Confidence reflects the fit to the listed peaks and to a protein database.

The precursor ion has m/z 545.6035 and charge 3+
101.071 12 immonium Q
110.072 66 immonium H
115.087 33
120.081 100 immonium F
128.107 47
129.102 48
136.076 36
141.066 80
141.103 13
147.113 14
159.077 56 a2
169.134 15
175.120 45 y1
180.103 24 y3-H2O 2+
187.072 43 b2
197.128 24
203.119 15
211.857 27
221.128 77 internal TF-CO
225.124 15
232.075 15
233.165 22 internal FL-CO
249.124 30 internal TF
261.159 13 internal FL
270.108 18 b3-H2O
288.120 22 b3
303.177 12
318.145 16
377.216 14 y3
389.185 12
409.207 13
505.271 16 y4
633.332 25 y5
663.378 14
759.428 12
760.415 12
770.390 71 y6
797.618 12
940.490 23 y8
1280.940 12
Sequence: ADTFLM[Oxidation]AVHQQTTR (99%)
Theoretical neutral mass: 1633.7882 Da
Precursor mass error: +0.3 ppm
Intensity explained: 58%
From protein: DNA mismatch repair protein MutS (mutS, Q0KCC0)
Protein positions: 140-153
Taxon: Cupriavidus necator
Observed mass: 1633.789 Da
Order not shown by the fragments: A1-D2, F4-M6, A7-V8

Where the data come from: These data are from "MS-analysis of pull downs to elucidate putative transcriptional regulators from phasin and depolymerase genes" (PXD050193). Sample: Cupriavidus necator H16. Proteolysis: trypsin. Acquisition instrument: Q Exactive HF. Peaks come from MaxQuant's processed lists, in which most multiply charged fragments are given as 1+.